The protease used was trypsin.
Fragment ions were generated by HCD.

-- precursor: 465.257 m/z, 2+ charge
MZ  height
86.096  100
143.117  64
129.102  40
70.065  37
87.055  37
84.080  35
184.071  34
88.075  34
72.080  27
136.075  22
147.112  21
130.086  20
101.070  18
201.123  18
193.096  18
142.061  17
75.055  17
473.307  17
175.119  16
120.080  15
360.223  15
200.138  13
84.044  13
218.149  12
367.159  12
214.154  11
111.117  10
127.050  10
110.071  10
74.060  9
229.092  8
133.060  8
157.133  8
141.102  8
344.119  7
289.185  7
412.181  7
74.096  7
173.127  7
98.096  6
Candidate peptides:
#1 [Carbamidomethyl]-GNDIIAAAK (prob. 75%)
Measured neutral mass: 928.499 Da
What each peak is: 147.112 = y(1) | 218.149 = y(2) | 289.185 = y(3) | 360.223 = y(4) | 473.307 = y(5) | 229.092 = b(2) | 344.119 = b(3) | 129.102 = y(1)-H2O | 130.086 = y(1)-NH3 | 200.138 = y(2)-H2O | 201.123 = y(2)-NH3 | 87.055 = a(1) | 84.080 = imm K-NH3 | 86.096 = imm L/I